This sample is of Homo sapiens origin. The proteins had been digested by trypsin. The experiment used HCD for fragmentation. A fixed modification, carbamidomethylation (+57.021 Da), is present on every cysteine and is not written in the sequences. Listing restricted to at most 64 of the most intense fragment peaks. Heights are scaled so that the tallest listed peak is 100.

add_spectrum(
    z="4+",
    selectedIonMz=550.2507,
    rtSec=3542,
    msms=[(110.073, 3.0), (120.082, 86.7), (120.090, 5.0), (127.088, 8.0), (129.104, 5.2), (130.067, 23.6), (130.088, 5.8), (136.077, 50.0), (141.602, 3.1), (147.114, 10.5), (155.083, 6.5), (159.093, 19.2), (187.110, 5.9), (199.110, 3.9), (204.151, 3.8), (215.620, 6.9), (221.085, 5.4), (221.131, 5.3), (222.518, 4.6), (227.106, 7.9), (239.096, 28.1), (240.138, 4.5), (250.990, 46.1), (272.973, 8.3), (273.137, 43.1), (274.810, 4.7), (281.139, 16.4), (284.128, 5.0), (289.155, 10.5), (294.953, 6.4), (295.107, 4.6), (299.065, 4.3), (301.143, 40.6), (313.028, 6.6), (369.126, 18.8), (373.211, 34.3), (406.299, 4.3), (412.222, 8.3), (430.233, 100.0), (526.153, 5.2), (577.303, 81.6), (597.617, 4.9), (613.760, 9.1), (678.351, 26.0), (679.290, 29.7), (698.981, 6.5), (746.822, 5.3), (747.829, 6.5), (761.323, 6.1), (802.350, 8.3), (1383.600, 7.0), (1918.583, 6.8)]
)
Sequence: NWDDM[+15.9949]KHLWDYTFGPEK (confidence 90%)
Modified residues: oxidation on M5
Molecular formula: C101H136N24O30S
Calculated mass: 2196.9575 Da
Bond coverage: 6 of 16
Protein's organism: Homo sapiens
Order taken from the database: N1-D10, P15-E16
Peak assignments:
147.11 → y1
373.21 → y3
187.11 → y3 2+
430.23 → y4
215.62 → y4 2+
577.30 → y5
289.16 → y5 2+
678.35 → y6
679.29 → b10 2+
129.10 → y1-H2O
130.09 → y1-NH3
130.07 → y2-NH3 2+
412.22 → y4-H2O
802.35 → b12-H2O 2+
273.14 → a2
127.09 → internal GP-CO
155.08 → internal GP
199.11 → internal PE-CO
227.11 → internal PE
284.13 → internal GPE
110.07 → immonium H
120.08 → immonium F
136.08 → immonium Y
159.09 → immonium W